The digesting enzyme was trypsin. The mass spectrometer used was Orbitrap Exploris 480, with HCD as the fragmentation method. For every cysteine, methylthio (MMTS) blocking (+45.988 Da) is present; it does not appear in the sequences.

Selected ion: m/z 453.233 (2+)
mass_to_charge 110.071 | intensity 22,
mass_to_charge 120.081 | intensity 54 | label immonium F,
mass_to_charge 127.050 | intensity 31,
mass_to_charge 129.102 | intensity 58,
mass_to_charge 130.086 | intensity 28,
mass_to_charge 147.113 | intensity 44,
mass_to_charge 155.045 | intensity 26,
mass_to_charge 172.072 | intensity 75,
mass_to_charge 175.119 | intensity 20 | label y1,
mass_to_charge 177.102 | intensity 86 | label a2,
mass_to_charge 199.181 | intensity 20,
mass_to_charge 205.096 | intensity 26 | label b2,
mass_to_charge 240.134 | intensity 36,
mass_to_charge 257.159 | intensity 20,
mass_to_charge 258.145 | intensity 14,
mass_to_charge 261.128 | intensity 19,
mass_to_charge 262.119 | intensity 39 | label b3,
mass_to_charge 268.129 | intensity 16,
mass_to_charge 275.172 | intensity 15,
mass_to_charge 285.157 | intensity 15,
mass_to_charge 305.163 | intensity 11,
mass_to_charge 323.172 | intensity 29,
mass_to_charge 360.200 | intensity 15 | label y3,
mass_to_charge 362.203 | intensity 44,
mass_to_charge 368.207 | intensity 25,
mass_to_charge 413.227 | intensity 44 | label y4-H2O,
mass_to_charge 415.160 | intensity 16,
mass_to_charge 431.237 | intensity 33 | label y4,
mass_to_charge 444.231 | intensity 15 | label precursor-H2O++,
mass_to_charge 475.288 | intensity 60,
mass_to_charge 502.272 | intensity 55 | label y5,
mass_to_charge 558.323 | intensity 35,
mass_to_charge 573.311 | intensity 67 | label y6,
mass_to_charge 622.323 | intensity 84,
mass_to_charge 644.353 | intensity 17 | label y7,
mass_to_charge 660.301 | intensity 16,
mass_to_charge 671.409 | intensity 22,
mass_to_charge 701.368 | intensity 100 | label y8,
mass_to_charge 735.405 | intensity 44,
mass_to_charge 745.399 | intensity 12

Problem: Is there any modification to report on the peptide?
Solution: No modification to report.

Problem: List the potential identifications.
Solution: GFGAAAAGQR
Confidence: very strong
Other possibilities: none
Looks chimeric with: GNIM[Oxidation]LSQK (2+), giving 147.113 = y1, 172.072 = b2, 275.172 = y2, 285.157 = b3, 362.203 = y3, 475.288 = y4, 622.323 = y5, 735.405 = y6